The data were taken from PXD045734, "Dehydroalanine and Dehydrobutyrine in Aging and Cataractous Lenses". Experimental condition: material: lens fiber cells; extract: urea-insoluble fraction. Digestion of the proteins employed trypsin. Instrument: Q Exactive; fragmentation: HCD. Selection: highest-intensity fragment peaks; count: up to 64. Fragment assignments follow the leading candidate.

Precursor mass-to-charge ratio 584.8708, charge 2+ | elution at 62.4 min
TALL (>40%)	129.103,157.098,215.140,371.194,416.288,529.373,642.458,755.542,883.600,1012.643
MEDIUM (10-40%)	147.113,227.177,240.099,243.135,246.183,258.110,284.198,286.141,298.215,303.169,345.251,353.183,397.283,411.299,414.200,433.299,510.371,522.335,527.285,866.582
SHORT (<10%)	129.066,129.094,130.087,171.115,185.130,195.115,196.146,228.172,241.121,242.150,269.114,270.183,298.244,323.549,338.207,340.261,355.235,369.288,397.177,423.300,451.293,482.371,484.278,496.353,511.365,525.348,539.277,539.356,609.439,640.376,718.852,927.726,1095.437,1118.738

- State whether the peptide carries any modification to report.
  Yes, it has carbamidomethylation on the N-terminus.

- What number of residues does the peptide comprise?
  10 amino acid residues.

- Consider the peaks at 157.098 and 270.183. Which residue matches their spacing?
  The match is leucine or isoleucine (L/I): gap 113.085, residue mass 113.084.

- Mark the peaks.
  147.11 is y_1 | 416.29 is y_4 | 529.37 is y_5 | 642.46 is y_6 | 1012.64 is y_9 | 157.10 is b_1 | 270.18 is b_2 | 527.29 is b_4 | 130.09 is y_1-NH3 | 129.10 is a_1 | 353.18 is internal IEQ-H2O | 355.24 is internal QLL | 371.19 is internal IEQ | 484.28 is internal IEQL

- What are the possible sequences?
  [Carbamidomethyl]-VIEQLLVGLK (0.90)